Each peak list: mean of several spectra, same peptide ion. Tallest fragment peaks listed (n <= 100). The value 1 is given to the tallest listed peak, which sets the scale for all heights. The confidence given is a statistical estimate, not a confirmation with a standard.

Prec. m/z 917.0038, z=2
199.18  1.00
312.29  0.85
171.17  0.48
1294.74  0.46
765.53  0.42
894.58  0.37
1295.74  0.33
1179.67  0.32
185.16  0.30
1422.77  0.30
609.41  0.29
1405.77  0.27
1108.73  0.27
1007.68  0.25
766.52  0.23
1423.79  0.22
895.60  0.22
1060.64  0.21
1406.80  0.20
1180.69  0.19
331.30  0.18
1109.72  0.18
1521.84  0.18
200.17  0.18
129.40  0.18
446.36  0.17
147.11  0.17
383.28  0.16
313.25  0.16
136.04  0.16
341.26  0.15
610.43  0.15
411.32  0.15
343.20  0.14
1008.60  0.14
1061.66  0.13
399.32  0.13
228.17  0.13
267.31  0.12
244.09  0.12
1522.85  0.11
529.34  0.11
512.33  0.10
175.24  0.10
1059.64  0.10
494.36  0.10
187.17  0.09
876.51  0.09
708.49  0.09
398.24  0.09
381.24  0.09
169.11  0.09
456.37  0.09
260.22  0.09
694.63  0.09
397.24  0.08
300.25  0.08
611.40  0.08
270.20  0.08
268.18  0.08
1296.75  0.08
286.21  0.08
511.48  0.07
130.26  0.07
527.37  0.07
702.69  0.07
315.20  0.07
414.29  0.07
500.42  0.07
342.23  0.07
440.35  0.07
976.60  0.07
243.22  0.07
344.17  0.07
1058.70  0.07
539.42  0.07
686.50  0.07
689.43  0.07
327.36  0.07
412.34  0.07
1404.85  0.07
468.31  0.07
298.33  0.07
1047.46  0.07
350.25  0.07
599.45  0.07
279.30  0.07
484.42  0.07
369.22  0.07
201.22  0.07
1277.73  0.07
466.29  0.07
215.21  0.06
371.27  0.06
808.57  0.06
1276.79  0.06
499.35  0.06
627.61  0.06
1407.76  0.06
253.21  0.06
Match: VVLVQDATLEGVYDALK
Assignment confidence: high, 99%
Modified residues: none | Formula: C83H137N19O27 | Cleavages seen: 14 of 16
Ions assigned:
imm. Y: 136.04
y1: 147.11
a2: 171.17
b2: 199.18
y2-NH3: 243.22
y2: 260.22
b3: 312.29
y3: 331.30
a4: 383.28
b4: 411.32
y4: 446.36
a5: 511.48
b5: 539.42
y5: 609.41
y5 13C: 610.43
y6 or b7-NH3: 708.49
y7: 765.53
y7 13C: 766.52
b8-H2O: 808.57
y8-H2O: 876.51
y8: 894.58
y8 13C: 895.60
y9: 1007.68
y9 13C: 1008.60
y10: 1108.73
y10 13C: 1109.72
y11: 1179.67
y11 13C: 1180.69
y12-H2O: 1276.79
y12-NH3: 1277.73
y12: 1294.74
y12 13C: 1295.74
y13-H2O: 1404.85
y13-NH3: 1405.77
y13-NH3 13C: 1406.80
y13: 1422.77
y13 13C: 1423.79
y14: 1521.84
y14 13C: 1522.85

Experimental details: Source species: Zea mays. Method used for fragmentation: HCD. The fragment scans are low resolution (about ±0.5 m/z).